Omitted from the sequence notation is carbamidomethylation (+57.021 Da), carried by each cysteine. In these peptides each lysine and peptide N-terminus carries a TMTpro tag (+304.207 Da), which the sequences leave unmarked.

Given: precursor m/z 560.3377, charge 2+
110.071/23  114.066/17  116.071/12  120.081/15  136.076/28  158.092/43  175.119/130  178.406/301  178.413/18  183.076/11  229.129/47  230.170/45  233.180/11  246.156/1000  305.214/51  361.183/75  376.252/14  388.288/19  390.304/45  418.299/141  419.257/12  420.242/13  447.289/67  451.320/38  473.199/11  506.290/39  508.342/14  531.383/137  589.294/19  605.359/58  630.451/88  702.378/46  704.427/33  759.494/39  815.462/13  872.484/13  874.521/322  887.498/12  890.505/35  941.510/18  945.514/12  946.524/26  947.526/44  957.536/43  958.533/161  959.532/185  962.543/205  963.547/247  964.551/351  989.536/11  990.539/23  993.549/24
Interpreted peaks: 246.156 y2; 874.521 b5; 418.299 b1; 531.383 b2; 175.119 y1; 630.451 b3; 361.183 y3; 305.214 intact tag; 229.129 y2-NH3; 702.378 y6; 390.304 a1; 158.092 y1-NH3; 759.494 b4; 589.294 y5; 473.199 y4-NH3
Candidates, best first:
#1 IIVEDAR | more likely than not, 70%
Precursor neutral mass: 1118.661 Da

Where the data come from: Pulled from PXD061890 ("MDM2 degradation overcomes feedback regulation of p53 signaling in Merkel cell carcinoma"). The sample analysed here came from Homo sapiens. Enzyme: trypsin. Instrument: Orbitrap Fusion Lumos; fragmentation: HCD.